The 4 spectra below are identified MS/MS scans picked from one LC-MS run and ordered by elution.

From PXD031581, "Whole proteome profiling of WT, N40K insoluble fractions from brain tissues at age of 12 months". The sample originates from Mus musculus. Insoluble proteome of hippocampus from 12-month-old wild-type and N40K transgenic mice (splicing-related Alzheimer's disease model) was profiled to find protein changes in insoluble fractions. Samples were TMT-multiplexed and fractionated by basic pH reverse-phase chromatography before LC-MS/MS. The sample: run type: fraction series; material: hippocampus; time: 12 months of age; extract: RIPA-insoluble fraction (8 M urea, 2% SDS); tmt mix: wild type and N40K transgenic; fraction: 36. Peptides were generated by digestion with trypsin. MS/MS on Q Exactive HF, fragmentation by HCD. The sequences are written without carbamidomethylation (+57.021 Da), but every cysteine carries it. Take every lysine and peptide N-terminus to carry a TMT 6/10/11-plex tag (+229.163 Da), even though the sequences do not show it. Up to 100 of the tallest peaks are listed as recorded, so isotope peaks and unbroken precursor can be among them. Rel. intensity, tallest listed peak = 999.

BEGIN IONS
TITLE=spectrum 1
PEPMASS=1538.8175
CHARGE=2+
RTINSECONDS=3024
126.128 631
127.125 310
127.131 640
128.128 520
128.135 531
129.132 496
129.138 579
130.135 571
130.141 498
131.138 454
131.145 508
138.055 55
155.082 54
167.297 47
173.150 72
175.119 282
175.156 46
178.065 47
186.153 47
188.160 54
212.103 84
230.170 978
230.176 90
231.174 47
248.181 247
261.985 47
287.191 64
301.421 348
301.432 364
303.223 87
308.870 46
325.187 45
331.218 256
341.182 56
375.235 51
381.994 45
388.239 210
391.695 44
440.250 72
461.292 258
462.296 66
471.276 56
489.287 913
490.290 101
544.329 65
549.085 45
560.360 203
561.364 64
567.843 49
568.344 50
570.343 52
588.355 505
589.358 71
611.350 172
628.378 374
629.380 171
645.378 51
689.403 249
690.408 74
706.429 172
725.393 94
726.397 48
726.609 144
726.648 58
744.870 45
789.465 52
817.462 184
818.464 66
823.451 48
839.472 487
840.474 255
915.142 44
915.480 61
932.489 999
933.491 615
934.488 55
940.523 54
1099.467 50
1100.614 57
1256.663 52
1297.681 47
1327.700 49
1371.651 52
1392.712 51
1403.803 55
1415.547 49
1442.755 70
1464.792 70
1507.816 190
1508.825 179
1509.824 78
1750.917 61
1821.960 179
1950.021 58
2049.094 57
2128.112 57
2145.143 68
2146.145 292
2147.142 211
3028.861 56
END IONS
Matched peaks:
126.128 → tag reporter
127.125 → tag reporter
127.131 → tag reporter
128.128 → tag reporter
128.135 → tag reporter
129.132 → tag reporter
129.138 → tag reporter
130.135 → tag reporter
130.141 → tag reporter
131.138 → tag reporter
131.145 → tag reporter
155.082 → internal-PG
175.119 → y1
212.103 → internal-PN
230.170 → whole tag
231.174 → whole tag 13C
303.223 → a1
325.187 → internal-PVQ
331.218 → b1
341.182 → internal-PGVS
375.235 → y3
388.239 → b2
440.250 → internal-QPLT
461.292 → a3
462.296 → a3 13C
471.276 → b3-H2O
489.287 → b3
490.290 → b3 13C
560.360 → a4
561.364 → a4 13C
570.343 → b4-H2O
588.355 → b4
589.358 → b4 13C
611.350 → y6-NH3
628.378 → y6
629.380 → y6 13C
689.403 → b5
690.408 → b5 13C
725.393 → y7-NH3
726.397 → y7-NH3 13C
789.465 → a6
817.462 → b6
818.464 → b6 13C
839.472 → y8
840.474 → y8 13C
932.489 → b7
933.491 → b7 13C
934.488 → b7 13C2
940.523 → y9
1256.663 → b10
1297.681 → y12
1327.700 → b11
1507.816 → y14
1508.825 → y14 13C
1509.824 → y14 13C2
2128.112 → y20-NH3
2145.143 → y20
Shortlist:
1) TGTVTQDPVQANQPLTQQTPNPGVSLR	99%
Theoretical neutral mass: 3075.6152 Da

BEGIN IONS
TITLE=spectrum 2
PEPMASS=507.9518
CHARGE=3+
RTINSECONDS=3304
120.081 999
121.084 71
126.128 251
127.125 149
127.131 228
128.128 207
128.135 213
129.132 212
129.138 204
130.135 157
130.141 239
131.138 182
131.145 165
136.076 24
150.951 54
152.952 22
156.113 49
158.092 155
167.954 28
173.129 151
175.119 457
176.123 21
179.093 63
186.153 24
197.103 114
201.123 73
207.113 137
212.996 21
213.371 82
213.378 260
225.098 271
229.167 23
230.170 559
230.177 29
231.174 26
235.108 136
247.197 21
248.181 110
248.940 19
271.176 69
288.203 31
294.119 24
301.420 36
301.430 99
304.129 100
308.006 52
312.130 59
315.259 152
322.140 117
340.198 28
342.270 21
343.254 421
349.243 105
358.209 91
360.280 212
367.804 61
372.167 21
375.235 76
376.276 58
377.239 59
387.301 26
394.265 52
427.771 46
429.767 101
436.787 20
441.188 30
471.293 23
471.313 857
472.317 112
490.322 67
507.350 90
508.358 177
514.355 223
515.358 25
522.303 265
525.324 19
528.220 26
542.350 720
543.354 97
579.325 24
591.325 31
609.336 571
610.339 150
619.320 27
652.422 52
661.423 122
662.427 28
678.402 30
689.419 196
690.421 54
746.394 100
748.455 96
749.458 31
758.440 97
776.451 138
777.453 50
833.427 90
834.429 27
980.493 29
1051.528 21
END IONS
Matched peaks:
120.081 → immonium F
121.084 → immonium F 13C
126.128 → tag reporter
127.125 → tag reporter
127.131 → tag reporter
128.128 → tag reporter
128.135 → tag reporter
129.132 → tag reporter
129.138 → tag reporter
130.135 → tag reporter
130.141 → tag reporter
131.138 → tag reporter
131.145 → tag reporter
158.092 → y1-NH3
173.129 → internal-SI-CO
175.119 → y1
176.123 → y1 13C
197.103 → internal-SH-CO
201.123 → internal-SI
207.113 → internal-FS-CO
225.098 → internal-SH
230.170 → whole tag
231.174 → whole tag 13C
235.108 → internal-FS
271.176 → y2-NH3
288.203 → y2
294.119 → internal-SHS-H2O
304.129 → internal-SFS-H2O
312.130 → internal-SHS
315.259 → a1
322.140 → internal-SFS
343.254 → b1
358.209 → y3-NH3
372.167 → internal-FSH
375.235 → y3
471.313 → b2
472.317 → b2 13C
514.355 → a3
515.358 → a3 13C
522.303 → y4
525.324 → b3-NH3
542.350 → b3
543.354 → b3 13C
591.325 → y5-H2O
609.336 → y5
610.339 → y5 13C
661.423 → a4
662.427 → a4 13C
689.419 → b4
690.421 → b4 13C
746.394 → y6
748.455 → a5
749.458 → a5 13C
758.440 → b5-H2O
776.451 → b5
777.453 → b5 13C
833.427 → y7
834.429 → y7 13C
980.493 → y8
1051.528 → y9
Shortlist:
1) LQAFSHSFSIR	99%
Theoretical neutral mass: 1520.8303 Da

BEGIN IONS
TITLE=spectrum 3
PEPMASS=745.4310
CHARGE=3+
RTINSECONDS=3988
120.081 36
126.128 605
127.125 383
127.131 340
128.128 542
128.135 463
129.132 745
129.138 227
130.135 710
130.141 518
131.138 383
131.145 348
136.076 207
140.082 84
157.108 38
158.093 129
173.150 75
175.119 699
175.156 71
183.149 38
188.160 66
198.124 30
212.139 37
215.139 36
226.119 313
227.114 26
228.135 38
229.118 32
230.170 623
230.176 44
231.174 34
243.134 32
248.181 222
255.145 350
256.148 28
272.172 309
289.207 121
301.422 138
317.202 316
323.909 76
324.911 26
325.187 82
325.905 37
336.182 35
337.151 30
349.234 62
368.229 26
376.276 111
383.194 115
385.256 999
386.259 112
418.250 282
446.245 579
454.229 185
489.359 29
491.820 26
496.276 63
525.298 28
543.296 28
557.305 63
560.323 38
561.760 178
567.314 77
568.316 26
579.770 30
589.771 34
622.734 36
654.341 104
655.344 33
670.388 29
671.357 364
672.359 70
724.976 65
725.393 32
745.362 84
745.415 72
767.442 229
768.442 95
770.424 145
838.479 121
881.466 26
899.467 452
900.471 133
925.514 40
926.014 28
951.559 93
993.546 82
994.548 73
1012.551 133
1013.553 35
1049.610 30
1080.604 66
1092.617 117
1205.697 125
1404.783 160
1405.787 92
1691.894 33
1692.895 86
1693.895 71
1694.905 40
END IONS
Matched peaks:
126.128 → tag reporter
127.125 → tag reporter
127.131 → tag reporter
128.128 → tag reporter
128.135 → tag reporter
129.132 → tag reporter
129.138 → tag reporter
130.135 → tag reporter
130.141 → tag reporter
131.138 → tag reporter
131.145 → tag reporter
157.108 → y1-H2O
158.093 → y1-NH3
175.119 → y1
198.124 → internal-PQ-CO
215.139 → internal-EI-CO
226.119 → internal-PQ
228.135 → internal-QV
229.118 → internal-VE
230.170 → whole tag
231.174 → whole tag 13C
243.134 → internal-EI
255.145 → y2-NH3
256.148 → y2-NH3 13C
272.172 → y2
289.207 → a1
317.202 → b1
325.187 → internal-PQV
368.229 → y3-NH3
383.194 → internal-PIGD
385.256 → y3
386.259 → y3 13C
418.250 → a2
446.245 → b2
454.229 → internal-EPQV
496.276 → internal-PIGDI
543.296 → b3
557.305 → y5
567.314 → internal-PQVEI
568.316 → internal-PQVEI 13C
670.388 → y6
671.357 → b4
672.359 → b4 13C
767.442 → y7
768.442 → y7 13C
770.424 → b5
899.467 → b6
900.471 → b6 13C
925.514 → b15++
926.014 → b15++ 13C
993.546 → y9-NH3
994.548 → y9-NH3 13C
1012.551 → b7
1013.553 → b7 13C
1092.617 → y10-NH3
1205.697 → y11-NH3
Shortlist:
1) SEPQVEIIVSRPIGDIPR	99%
Theoretical neutral mass: 2233.2633 Da

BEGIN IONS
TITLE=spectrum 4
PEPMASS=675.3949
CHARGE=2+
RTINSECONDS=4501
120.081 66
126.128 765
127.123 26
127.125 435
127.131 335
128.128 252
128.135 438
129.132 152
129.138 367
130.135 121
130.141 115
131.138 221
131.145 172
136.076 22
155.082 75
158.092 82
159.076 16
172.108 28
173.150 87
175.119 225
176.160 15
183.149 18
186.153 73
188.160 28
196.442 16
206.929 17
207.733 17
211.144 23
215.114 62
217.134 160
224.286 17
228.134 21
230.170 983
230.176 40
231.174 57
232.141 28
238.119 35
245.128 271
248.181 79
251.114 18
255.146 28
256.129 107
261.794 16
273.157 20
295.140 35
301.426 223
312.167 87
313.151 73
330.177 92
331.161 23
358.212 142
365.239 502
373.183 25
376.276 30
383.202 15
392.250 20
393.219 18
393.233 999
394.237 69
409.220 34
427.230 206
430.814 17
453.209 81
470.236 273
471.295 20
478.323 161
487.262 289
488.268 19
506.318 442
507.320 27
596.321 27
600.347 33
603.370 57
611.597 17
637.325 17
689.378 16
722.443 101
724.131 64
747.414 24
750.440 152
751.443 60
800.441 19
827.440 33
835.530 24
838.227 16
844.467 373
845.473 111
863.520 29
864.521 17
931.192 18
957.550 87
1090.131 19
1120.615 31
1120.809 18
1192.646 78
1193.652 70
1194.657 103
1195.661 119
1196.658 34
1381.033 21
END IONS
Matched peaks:
120.081 → immonium F
126.128 → tag reporter
127.123 → tag reporter
127.125 → tag reporter
127.131 → tag reporter
128.128 → tag reporter
128.135 → tag reporter
129.132 → tag reporter
129.138 → tag reporter
130.135 → tag reporter
130.141 → tag reporter
131.138 → tag reporter
131.145 → tag reporter
136.076 → immonium Y
155.082 → internal-PG
158.092 → y1-NH3
159.076 → internal-GT
175.119 → y1
183.149 → internal-IP-CO
211.144 → internal-IP
215.114 → y2-NH3
217.134 → internal-PF-CO
230.170 → whole tag
231.174 → whole tag 13C
232.141 → y2
238.119 → internal-PGT-H2O
245.128 → internal-PF
256.129 → internal-PGT
313.151 → internal-PGTG
358.212 → internal-IPF
365.239 → a1
373.183 → y4-NH3
393.233 → b1
394.237 → b1 13C
470.236 → y5-NH3
471.295 → internal-IPFL
478.323 → a2
487.262 → y5
488.268 → y5 13C
506.318 → b2
507.320 → b2 13C
600.347 → y6
603.370 → b3
722.443 → a4
747.414 → y7
750.440 → b4
751.443 → b4 13C
827.440 → y8-NH3
835.530 → a5
844.467 → y8
845.473 → y8 13C
863.520 → b5
864.521 → b5 13C
957.550 → y9
Shortlist:
1) YIPFLPGTGR	99%
Theoretical neutral mass: 1348.7706 Da